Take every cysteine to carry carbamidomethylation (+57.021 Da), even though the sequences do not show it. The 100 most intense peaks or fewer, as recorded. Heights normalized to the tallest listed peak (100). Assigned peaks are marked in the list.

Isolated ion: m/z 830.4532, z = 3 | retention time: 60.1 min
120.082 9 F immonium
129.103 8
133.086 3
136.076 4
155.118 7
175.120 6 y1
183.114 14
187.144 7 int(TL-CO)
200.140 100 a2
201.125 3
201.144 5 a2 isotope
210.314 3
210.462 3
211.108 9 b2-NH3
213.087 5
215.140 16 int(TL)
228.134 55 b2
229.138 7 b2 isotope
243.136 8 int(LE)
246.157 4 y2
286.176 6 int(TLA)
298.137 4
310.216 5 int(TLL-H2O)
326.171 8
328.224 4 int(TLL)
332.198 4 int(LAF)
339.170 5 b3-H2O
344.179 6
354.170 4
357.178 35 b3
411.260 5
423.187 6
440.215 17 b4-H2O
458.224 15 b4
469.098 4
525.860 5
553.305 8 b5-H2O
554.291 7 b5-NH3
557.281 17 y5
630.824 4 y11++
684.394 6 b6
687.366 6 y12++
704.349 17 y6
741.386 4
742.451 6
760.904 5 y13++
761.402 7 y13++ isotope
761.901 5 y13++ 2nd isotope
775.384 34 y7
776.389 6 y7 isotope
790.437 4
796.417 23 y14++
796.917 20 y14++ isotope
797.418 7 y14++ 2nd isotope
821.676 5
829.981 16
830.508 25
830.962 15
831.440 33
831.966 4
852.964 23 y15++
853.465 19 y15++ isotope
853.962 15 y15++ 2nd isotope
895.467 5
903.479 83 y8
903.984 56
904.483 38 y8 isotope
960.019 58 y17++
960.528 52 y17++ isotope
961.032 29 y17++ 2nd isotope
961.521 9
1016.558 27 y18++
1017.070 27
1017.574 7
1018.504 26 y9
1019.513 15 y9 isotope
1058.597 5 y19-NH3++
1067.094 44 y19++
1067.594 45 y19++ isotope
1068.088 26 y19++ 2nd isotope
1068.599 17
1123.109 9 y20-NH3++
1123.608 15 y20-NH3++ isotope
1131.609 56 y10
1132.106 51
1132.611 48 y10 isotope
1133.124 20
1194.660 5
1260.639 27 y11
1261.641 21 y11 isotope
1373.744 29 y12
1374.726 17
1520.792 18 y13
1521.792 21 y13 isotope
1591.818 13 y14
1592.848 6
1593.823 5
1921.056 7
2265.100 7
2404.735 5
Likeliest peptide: NLETLLTLAFLEIDKAFSSHAR (confidence 0.99)
Modified residues: none; Molecular formula: C113H181N29O34; Theoretical neutral mass: 2488.3326 Da; Mass error: +2.1 ppm; Matched intensity: 74%; Backbone bonds with an ion: 18 of 21; Order not shown by the fragments: N1-L2, S18-H20

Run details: Organism: Homo sapiens. The protease used was trypsin. Fragmentation method: HCD.